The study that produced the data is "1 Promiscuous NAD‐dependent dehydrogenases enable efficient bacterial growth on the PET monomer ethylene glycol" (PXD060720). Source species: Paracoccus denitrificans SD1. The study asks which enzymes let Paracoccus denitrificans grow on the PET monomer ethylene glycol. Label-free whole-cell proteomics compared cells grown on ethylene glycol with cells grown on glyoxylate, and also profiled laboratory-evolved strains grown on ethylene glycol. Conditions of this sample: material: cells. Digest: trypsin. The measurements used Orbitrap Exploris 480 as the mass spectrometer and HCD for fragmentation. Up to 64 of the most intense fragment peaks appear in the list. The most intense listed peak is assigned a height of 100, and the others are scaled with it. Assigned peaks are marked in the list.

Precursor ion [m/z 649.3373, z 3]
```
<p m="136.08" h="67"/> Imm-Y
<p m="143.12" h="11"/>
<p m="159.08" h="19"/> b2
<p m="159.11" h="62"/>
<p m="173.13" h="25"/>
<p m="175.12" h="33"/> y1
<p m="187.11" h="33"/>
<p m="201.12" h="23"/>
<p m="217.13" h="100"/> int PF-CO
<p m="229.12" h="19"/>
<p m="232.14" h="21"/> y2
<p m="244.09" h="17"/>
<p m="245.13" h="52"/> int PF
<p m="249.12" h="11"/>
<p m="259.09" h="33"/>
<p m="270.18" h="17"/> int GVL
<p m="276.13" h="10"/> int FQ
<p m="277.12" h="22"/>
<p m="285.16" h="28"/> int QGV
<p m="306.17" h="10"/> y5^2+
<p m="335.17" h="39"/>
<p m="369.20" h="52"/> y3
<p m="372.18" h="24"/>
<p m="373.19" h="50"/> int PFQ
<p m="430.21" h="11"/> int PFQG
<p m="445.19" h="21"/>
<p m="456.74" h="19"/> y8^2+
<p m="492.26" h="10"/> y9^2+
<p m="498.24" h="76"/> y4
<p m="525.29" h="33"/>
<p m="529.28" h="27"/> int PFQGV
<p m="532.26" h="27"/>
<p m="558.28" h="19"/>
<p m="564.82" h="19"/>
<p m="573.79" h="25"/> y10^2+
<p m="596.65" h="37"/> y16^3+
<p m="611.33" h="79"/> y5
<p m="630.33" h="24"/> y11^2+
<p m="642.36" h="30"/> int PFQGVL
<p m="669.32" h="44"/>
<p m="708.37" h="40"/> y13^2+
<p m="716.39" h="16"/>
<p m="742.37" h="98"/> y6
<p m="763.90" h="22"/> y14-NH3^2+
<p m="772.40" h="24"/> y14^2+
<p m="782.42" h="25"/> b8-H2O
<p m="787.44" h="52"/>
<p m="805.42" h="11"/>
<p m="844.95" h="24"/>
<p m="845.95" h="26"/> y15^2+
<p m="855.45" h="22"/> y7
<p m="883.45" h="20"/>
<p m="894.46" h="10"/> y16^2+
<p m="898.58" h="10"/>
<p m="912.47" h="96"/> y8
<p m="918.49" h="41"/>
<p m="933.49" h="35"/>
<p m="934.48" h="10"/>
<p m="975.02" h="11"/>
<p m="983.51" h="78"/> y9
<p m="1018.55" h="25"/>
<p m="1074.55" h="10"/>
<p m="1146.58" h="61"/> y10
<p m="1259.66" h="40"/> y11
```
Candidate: GTPFQGVLYAGLMIEHGR [secure, 99%]
Molecular formula: C88H136N24O24S
Precursor mass error: +1.1 ppm
Share of listed intensity explained: 64%
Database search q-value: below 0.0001
Source protein: Phosphoribosylamine--glycine ligase (purD, A1B9A1)
Residues: 260-277
Species: Paracoccus denitrificans
Neutral mass: 1944.990 Da